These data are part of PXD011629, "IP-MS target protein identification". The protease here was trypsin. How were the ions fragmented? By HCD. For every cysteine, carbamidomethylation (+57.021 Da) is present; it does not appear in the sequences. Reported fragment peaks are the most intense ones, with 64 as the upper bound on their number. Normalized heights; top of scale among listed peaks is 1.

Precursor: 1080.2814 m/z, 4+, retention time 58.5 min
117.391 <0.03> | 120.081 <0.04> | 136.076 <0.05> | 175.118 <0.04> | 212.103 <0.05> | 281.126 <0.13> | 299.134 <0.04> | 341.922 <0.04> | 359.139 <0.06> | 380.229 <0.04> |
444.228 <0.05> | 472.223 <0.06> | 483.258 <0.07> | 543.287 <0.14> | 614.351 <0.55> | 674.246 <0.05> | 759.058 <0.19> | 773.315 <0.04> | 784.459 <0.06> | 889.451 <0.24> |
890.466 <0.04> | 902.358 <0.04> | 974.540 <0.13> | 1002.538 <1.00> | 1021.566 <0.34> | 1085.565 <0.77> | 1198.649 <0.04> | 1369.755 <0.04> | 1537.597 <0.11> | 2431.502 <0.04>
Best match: DRYNLNLLPGMSEDGVEYDDLEPNSLAVIPGM(ox)GIPEQLK, probability 0.60
Neutral mass: 4317.096 Da
Peak identities:
immonium Y 136.08
internal-PN 212.10
internal-PNS-H2O 281.13
internal-PNS 299.13
internal-PGM(ox)G 359.14
internal-PGM(ox)GI 472.22
internal-PNSLA 483.26
y10²⁺ 543.29
y5 614.35
y7 784.46
b7 889.45
a8 974.54
b8 1002.54
y10-CH4SO 1021.57
y10 1085.57
y11 1198.65